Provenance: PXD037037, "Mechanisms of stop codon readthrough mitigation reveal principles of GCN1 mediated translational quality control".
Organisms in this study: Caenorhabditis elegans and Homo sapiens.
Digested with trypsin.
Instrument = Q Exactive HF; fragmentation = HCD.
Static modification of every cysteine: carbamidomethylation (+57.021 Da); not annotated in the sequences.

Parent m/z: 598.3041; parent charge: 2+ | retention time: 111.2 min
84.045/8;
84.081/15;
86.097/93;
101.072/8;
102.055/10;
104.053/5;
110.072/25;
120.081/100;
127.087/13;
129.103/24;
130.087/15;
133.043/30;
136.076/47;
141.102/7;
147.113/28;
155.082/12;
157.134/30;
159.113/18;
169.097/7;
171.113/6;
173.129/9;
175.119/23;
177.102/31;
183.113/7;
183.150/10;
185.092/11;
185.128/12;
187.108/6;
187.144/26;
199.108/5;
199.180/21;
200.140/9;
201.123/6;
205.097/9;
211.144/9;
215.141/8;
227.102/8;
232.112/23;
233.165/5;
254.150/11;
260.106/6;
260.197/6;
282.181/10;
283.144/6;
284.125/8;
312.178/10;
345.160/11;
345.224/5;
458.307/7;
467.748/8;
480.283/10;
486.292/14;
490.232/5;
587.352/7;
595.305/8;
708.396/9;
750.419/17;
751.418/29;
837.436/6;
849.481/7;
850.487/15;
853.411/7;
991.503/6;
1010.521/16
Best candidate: GFGPEIDGYIK
Certainty: 0.99
Not ruled out: none
Monoisotopic mass: 1194.5921 Da
Error: +1.3 ppm
Bonds covered: 8 of 10
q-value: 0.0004
From protein: Protein-tyrosine-phosphatase (CELE_Y69A2AR.19, Q95XJ2)
Taxon: Caenorhabditis elegans
Observed mass: 1194.594 Da
Order not fixed by the main ion series: G1-F2, G8-Y9
Ion assignments: y1 +K at 147.113; y2 +I at 260.197; y4 +GY at 480.283; y5 +D at 595.305; y6 +I at 708.396; y7 +E at 837.436; y8++ +P at 467.748; y9 +G at 991.503; b2 +GF at 205.097; y1-H2O at 129.103; y1-NH3 at 130.087; a2 at 177.102; internal-GPE at 284.125; immonium E-H2O at 84.045; immonium K-NH3 at 84.081; immonium L/I at 86.097; immonium E at 102.055; immonium F at 120.081; immonium Y at 136.076
Looks chimeric with: ALCVYEIAVR [z=2] - y1 at 175.119; b2 at 185.128; b3 at 345.160; y3 at 345.224; y4 at 458.307; y5 at 587.352; y6 at 750.419; y7 at 849.481